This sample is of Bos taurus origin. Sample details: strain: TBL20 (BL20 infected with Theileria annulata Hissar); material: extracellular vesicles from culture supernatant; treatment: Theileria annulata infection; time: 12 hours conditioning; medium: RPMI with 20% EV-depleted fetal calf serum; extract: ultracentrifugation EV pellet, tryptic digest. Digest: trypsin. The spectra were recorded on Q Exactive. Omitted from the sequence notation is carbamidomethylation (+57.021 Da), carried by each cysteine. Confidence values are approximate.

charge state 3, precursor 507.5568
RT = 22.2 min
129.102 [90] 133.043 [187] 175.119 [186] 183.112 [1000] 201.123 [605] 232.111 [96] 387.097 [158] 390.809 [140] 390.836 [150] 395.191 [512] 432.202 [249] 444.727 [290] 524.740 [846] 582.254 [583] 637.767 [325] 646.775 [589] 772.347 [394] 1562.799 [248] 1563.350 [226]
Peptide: EVEDCVSNRPCR (confidence 99%)
Modified residues: only the fixed ones; Formula: C58H97N21O23S2; Cleavages seen: 7 of 11; Protein: Complement component C8 beta chain (C8B, F1N102); Residues: 106-117; Organism: Bos taurus; Precursor neutral mass: 1519.649 Da
Fragment assignments: {"y8++": 524.740, "a2": 201.123, "y10++": 646.775, "y9++": 582.254, "y6++": 395.191, "y6-NH3": 772.347, "y10-H2O++": 637.767, "y7++": 444.727, "y3": 432.202, "imm. C(cam)": 133.043, "y1": 175.119}